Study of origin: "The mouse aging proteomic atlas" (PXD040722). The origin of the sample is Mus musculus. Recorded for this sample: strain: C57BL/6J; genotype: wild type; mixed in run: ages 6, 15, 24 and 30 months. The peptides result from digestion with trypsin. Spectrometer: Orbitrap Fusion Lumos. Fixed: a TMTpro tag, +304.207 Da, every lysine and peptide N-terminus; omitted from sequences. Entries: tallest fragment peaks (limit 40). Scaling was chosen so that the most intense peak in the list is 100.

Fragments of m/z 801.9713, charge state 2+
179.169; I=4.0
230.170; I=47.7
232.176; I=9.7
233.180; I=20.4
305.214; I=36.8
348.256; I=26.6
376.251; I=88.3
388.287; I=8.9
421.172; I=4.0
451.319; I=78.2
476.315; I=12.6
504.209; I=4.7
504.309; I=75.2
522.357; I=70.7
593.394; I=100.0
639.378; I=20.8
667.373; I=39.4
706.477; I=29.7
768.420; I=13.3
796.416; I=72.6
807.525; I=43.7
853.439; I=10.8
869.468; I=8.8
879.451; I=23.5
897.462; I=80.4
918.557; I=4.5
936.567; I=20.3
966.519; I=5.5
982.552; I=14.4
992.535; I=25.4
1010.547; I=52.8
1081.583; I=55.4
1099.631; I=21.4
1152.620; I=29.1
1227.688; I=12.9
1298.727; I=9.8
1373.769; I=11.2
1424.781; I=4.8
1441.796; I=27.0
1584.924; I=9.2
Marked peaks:
ion	m/z
y1 +K	451.32
y2 +A	522.36
y3 +A	593.39
y4 +I	706.48
y5 +T	807.53
y6 +E	936.57
y7 +Y	1099.63
y8 +Q	1227.69
b1 +A	376.25
b2 +Q	504.31
b3 +Y	667.37
b4 +E	796.42
b5 +T	897.46
b6 +I	1010.55
b7 +A	1081.58
b8 +A	1152.62
y6-H2O	918.56
b5-H2O	879.45
b6-H2O	992.54
a1	348.26
a2	476.32
a3	639.38
a4	768.42
a5	869.47
a6	982.55
internal QYE	421.17
cleaved tag	305.21
ID: AQYETIAAK
Certainty: almost certain, 99%
Elemental formula: C60[13C]14H121N13[15N]4O21
Calculated monoisotopic mass: 1601.9274 Da
Precursor mass error: +0.4 ppm
Organism: Mus musculus
Stretches of unproven order: none